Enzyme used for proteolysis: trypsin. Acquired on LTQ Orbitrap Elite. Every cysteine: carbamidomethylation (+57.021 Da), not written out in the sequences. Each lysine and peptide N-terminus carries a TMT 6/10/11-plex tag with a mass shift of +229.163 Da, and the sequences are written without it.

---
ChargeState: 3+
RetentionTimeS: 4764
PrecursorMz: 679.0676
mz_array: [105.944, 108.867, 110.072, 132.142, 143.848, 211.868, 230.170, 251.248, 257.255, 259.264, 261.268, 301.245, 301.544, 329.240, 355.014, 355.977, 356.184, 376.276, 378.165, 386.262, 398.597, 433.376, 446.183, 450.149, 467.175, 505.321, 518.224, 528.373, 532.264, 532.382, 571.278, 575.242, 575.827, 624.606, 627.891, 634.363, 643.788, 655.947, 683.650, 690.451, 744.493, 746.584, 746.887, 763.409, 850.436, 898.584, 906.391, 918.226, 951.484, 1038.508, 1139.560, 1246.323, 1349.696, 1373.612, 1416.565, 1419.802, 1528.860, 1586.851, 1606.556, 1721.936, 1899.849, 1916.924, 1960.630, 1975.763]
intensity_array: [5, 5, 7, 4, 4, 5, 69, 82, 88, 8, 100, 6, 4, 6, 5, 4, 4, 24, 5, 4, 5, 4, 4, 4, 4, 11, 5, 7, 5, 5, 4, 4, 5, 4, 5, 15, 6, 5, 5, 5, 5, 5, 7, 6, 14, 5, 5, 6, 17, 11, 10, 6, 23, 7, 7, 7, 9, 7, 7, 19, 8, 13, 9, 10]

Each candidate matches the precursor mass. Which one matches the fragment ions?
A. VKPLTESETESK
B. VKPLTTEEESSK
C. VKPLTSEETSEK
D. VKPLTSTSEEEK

VKPLTSTSEEEK, option D. Counting the matched b and y ions gives 5 for A, 5 for B, 7 for C and 10 for D.

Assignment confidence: confident
Fragment assignments:
ion	m/z
cleaved tag	230.170
a1	301.245
b1	329.240
y1	376.276
y2	505.321
b8-18^2	627.891
y3	634.363
y4	763.409
y5	850.436
y6	951.484
y7	1038.508
y8	1139.560
y10	1349.696